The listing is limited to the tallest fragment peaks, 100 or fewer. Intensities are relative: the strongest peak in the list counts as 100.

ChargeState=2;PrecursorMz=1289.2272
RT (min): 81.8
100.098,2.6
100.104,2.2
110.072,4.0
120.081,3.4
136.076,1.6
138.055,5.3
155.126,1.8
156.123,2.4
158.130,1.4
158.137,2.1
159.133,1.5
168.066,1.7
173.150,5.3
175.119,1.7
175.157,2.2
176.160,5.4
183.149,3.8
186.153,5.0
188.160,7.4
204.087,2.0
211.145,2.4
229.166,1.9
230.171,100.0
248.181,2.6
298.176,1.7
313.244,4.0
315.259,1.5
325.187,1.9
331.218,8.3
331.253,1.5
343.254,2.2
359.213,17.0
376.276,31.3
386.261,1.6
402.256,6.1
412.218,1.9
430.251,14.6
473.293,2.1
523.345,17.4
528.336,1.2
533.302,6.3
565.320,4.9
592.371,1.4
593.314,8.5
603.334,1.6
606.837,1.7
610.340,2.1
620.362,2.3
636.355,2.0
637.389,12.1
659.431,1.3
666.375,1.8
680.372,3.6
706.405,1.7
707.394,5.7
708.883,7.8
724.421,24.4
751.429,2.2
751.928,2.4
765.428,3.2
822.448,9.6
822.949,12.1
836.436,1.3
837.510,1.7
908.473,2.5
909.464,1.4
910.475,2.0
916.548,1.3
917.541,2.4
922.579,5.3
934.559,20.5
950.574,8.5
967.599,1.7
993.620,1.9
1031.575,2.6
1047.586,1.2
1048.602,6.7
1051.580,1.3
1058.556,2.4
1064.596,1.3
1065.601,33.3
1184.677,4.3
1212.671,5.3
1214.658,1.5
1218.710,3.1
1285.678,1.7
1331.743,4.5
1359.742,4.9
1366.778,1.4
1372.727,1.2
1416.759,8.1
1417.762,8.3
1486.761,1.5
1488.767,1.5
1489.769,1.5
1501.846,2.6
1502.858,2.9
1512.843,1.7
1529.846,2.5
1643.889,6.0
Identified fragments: 376.28 y1+ +K(tmt) | 523.35 y2+ +F | 637.39 y3+ +N | 724.42 y4+ +S | 837.51 y5+ +I | 934.56 y6+ +P | 1048.60 y7+ +N | 1218.71 y9+ +GI | 1512.84 y11+ +FF | 359.21 b1+ +(tmt)-E | 430.25 b2+ +A | 593.31 b3+ +Y | 950.57 b4+ +K(tmt) | 1065.60 b5+ +D | 1212.67 b6+ +F | 1359.74 b7+ +F | 1416.76 b8+ +G | 708.88 b8++ | 1529.85 b9+ +I | 765.43 b9++ | 1643.89 b10+ +N | 822.45 b10++ | 620.36 y3-NH3+ | 706.41 y4-H2O+ | 707.39 y4-NH3+ | 916.55 y6-H2O+ | 1031.58 y7-NH3+ | 1047.59 b5-H2O+ | 331.22 a1+ | 402.26 a2+ | 565.32 a3+ | 922.58 a4+ | 1184.68 a6+ | 1331.74 a7+ | 1501.85 a9+ | 183.15 int(PI-CO) | 211.15 int(PI) | 298.18 int(PIS) | 325.19 int(INP) | 412.22 int(NPIS) | 473.29 int(K(tmt)D) | 592.37 int(AYK(tmt)) | 636.36 int(YK(tmt)D) | 120.08 imm F | 136.08 imm Y | 230.17 whole tag | 822.95 b10++ isotope | 1417.76 b8+ isotope | 1502.86 a9+ isotope
Suggested sequence: (tmt)-EAYK(tmt)DFFGINPISNFK(tmt) (prob. 99%)
Mass error: +5.9 ppm | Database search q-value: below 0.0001 | From protein: Sarcalumenin (Srl, Q7TQ48) | Location: 398-413 | Taxon: Mus musculus | Observed mass: 2576.440 Da | Order not fixed by the main ion series: none

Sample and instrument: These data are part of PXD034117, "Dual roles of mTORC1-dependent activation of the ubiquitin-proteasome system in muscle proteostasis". organism=Mus musculus. The sample: material: skeletal muscle. The digestion used trypsin. Instrument of acquisition: Q Exactive HF.